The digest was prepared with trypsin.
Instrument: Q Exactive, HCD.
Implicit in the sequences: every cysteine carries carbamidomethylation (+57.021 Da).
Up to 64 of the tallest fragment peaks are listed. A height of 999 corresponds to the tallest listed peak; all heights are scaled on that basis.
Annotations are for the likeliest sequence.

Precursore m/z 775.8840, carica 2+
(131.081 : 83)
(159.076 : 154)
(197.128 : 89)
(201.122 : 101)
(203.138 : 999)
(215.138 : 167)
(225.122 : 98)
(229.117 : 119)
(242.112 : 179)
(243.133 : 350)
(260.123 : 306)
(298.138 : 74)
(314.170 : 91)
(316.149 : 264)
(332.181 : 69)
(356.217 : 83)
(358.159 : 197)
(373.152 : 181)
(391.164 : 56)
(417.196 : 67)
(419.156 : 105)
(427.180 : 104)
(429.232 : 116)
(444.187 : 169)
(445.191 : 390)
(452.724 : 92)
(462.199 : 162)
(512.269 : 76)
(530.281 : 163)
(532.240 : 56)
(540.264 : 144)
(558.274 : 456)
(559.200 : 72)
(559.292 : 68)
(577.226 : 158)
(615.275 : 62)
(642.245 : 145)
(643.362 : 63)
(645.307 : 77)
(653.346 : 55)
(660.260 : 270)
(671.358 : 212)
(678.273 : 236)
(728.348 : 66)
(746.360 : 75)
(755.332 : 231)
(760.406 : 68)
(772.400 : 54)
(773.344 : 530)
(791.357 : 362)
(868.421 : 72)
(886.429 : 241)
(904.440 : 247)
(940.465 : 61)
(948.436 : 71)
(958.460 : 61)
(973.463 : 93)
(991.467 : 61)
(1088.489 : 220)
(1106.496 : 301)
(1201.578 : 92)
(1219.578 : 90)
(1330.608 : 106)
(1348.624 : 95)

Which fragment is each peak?
m/z 203.138: y2
m/z 332.181: y3
m/z 760.406: y7
m/z 159.076: b2
m/z 260.123: b3
m/z 391.164: b4
m/z 462.199: b5
m/z 577.226: b6
m/z 678.273: b7
m/z 791.357: b8
m/z 904.440: b9
m/z 991.467: b10
m/z 1106.496: b11
m/z 1219.578: b12
m/z 1348.624: b13
m/z 314.170: y3-H2O
m/z 242.112: b3-H2O
m/z 373.152: b4-H2O
m/z 444.187: b5-H2O
m/z 660.260: b7-H2O
m/z 773.344: b8-H2O
m/z 886.429: b9-H2O
m/z 973.463: b10-H2O
m/z 1088.489: b11-H2O
m/z 1201.578: b12-H2O
m/z 1330.608: b13-H2O
m/z 131.081: a2
m/z 197.128: internal TI-H2O
m/z 201.122: internal LS
m/z 215.138: internal TI
m/z 225.122: internal LE-H2O
m/z 229.117: internal DL
m/z 243.133: internal LE
m/z 298.138: internal LSD-H2O
m/z 316.149: internal LSD
m/z 356.217: internal LEL
m/z 358.159: internal DLE
m/z 419.156: internal TMAD
m/z 429.232: internal ILSD
m/z 445.191: internal SDLE

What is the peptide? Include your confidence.
SATMADTILSDLELA
Chance of being right: 99%

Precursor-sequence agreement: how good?
Against the calculated m/z of 775.8845, the error is -0.7 ppm.